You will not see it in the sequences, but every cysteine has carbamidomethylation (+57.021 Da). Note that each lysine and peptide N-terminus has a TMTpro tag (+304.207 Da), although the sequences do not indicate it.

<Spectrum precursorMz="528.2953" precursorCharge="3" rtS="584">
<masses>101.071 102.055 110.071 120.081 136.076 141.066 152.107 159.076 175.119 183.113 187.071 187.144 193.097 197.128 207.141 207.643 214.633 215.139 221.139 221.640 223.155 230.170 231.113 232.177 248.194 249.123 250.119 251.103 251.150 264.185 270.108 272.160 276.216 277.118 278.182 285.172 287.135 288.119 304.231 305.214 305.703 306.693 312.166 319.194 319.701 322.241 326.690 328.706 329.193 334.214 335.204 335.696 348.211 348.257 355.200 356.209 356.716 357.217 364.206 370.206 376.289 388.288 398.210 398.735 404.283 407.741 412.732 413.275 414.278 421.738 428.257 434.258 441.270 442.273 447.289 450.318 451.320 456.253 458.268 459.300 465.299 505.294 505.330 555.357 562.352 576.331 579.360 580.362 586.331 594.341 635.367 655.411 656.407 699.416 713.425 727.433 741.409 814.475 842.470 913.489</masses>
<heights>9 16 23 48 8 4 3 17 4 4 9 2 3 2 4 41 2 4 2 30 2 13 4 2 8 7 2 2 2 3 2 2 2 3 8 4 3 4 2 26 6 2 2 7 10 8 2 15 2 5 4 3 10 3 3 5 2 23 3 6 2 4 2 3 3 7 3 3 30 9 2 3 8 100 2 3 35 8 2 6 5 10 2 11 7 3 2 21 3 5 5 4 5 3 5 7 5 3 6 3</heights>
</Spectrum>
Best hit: HITAEM(ox)EK - probable
PTMs: oxidation on M6
Molecular formula: C56[13C]14H117N13[15N]4O21S
Backbone bonds with an ion: 6 of 7
Stretches of unproven order: A4-E5
Fragment assignments: 451.32 [y1], 580.36 [y2], 364.21 [y3^2+], 442.27 [b1], 221.64 [b1^2+], 555.36 [b2], 278.18 [b2^2+], 656.41 [b3], 328.71 [b3^2+], 562.35 [y2-18], 355.20 [y3-18^2+], 319.70 [b3-18^2+], 414.28 [a1], 102.06 [imm E], 110.07 [imm H], 305.21 [intact tag]

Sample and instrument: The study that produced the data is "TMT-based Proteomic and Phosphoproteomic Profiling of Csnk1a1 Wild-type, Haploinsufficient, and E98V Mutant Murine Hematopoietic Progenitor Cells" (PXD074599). Sample origin: Mus musculus. Sample conditions: material: hematopoietic progenitor cells; extract: total proteome; mixed genotypes: Csnk1a1 wild type, heterozygous floxed, haploinsufficient, E98V mutant; fraction: 28. Cleaved with trypsin. Spectra were acquired by HCD fragmentation; the instrument was Orbitrap Exploris 480.